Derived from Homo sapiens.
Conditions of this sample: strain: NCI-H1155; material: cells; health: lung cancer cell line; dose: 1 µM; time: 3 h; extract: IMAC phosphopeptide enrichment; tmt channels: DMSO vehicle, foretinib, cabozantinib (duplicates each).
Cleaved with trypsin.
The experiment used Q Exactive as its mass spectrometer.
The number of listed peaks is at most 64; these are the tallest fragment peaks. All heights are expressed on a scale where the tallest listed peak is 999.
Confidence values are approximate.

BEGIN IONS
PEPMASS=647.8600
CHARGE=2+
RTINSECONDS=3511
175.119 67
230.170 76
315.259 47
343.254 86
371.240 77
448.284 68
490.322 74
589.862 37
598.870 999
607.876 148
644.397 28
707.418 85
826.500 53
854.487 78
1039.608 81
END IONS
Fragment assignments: [(598.870, "parent-H3PO4++"), (343.254, "b1"), (707.418, "y7-H3PO4"), (854.487, "y8-H3PO4"), (371.240, "y3"), (230.170, "whole tag"), (490.322, "b2"), (175.119, "y1"), (826.500, "b6-H3PO4"), (315.259, "a1"), (644.397, "b4")]
Best hit: (+229.16)-IFPGLS(+79.97)PVR 99%
Modified residues: a TMT 6/10/11-plex tag on the N-terminus and phosphorylation on S6
Theoretical neutral mass: 1293.7049 Da
Share of listed intensity explained: 83%
Backbone bonds with an ion: 5 of 8
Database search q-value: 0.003
Measured neutral mass: 1293.705 Da
Residues whose order the peaks leave open: P3-G4, L5-S6, P7-V8